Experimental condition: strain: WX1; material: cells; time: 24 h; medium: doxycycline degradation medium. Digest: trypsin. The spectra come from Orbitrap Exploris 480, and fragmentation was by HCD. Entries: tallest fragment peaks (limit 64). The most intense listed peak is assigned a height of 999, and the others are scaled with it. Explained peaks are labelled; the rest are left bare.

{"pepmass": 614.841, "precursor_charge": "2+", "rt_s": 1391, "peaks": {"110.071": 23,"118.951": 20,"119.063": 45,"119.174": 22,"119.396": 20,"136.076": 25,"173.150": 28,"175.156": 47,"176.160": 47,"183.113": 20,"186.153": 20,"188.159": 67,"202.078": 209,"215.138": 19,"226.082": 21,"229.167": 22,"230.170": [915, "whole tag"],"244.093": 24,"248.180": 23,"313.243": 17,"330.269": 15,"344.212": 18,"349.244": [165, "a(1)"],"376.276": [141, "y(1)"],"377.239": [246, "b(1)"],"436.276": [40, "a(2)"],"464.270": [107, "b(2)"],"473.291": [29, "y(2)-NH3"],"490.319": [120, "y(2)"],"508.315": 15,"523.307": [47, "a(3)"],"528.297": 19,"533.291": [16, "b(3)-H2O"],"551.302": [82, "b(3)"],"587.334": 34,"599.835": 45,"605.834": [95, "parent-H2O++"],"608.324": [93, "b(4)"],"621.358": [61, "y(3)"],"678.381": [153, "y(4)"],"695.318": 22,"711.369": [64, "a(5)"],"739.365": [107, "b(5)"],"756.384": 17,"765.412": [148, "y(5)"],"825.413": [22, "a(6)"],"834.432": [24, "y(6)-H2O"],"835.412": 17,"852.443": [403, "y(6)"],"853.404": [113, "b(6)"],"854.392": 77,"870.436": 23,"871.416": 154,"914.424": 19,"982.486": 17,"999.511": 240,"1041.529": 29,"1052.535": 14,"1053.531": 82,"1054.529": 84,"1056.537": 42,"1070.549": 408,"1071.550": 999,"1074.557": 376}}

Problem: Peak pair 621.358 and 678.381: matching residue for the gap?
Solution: The residue mass of glycine (G) is 57.021, which matches the gap of 57.023.

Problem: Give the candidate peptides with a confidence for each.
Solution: [+229.1629]-FSSGMNK[+229.1629] [99%]